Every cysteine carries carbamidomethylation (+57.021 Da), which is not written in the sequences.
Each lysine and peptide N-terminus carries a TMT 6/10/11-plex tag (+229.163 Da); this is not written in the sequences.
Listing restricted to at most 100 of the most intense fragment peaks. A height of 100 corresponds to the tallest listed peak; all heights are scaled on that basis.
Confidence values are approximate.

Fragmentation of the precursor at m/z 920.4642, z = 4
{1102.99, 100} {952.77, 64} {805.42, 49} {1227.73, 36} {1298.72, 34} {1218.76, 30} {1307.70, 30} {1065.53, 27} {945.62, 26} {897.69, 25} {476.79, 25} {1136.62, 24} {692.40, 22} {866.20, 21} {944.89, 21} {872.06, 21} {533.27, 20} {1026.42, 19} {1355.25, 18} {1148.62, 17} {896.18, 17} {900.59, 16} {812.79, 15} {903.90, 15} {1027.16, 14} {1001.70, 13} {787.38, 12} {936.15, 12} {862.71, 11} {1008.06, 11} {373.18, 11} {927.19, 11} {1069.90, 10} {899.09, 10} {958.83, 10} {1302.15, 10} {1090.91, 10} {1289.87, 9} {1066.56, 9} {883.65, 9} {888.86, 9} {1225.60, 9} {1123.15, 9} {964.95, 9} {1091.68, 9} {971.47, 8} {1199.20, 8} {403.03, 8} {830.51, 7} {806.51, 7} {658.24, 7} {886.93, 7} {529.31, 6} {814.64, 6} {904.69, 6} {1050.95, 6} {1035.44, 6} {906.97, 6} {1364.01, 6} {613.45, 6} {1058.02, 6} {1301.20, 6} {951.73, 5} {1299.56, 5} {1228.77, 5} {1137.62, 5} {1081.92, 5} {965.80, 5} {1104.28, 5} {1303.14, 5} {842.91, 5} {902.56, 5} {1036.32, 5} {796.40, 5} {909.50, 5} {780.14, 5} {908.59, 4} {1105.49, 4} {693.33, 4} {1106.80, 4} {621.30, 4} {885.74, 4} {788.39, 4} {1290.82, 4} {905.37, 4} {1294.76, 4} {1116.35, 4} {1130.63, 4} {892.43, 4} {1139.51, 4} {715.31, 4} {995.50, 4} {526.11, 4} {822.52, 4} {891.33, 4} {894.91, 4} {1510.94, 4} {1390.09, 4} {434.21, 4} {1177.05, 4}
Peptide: NYNALFICGTDEYGTATETKALEEGVTPR [very strong]
Chemical formula: C155[13C]8H254N38[15N]2O54S | Calculated mass: 3677.8289 Da | Precursor mass error: -0.3 ppm | Intensity explained: 44% | Bond coverage: 18 of 28 | Protein: Methionine--tRNA ligase, cytoplasmic (MES1, P00958) | Location: 234-262 | Taxon: Saccharomyces cerevisiae | Measured neutral mass: 3677.828 Da | Stretches of unproven order: N1-N3, G14-T15, A16-K20, G25-V26, T27-R29
Matched peaks: 373.18: y3, 529.31: y5, 621.30: b3, 658.24: y6, 692.40: b4, 693.33: b4+i, 787.38: y7, 805.42: b5, 806.51: b5+i, 866.20: y14²⁺, 896.18: b13²⁺, 900.59: y8, 936.15: y16-H2O²⁺, 944.89: y16²⁺, 952.77: b6, 971.47: y9, 1001.70: b16-H2O²⁺, 1026.42: y17²⁺, 1065.53: b7, 1066.56: b7+i, 1090.91: y18²⁺, 1148.62: y19²⁺, 1199.20: y20²⁺, 1218.76: y21-H2O²⁺, 1225.60: b8, 1227.73: y21²⁺, 1298.72: y22-H2O²⁺, 1307.70: y22²⁺

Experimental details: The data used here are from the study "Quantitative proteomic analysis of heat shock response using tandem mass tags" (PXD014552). Organism(s): Saccharomyces cerevisiae. Conditions of this sample: run type: fraction series; method: TMT 2-plex, multinotch SPS-MS3, Orbitrap Fusion; fraction: super-fraction 2. MS2 resolution: low (0.5 m/z tolerance).